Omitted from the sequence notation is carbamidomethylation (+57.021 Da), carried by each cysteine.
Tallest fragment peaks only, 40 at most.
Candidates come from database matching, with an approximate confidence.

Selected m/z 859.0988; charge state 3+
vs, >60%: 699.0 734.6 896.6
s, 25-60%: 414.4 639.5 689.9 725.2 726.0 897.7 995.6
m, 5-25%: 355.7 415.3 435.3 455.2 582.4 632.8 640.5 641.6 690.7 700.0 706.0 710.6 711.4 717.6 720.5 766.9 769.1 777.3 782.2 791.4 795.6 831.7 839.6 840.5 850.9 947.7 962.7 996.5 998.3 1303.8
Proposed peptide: QGLATRGDYFGDDALVGEAGPAPAVK, 90%
Modifications: none; Elemental formula: C113H175N31O38; Intensity explained: 67%; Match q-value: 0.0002
What each peak is: 896.6 y10, 734.6 b14++, 699.0 b13++, 897.7 y10 iso1, 639.5 y7, 414.4 y4, 689.9 b13-H2O++, 995.6 y11, 582.4 y6, 710.6 y8, 831.7 b16-H2O++, 640.5 y7 iso1, 996.5 y11 iso1, 962.7 b9, 840.5 b16++, 415.3 y4 iso1, 839.6 y9

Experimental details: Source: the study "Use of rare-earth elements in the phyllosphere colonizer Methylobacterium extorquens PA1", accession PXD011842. Sampled organism(s): Methylorubrum extorquens PA1. Experimental condition: strain: PA1; material: bacterial cells. Peptides were generated by digestion with trypsin. Acquisition details: instrument Orbitrap Fusion, fragmentation HCD. Fragments were measured at unit resolution, so match them within 0.5 m/z.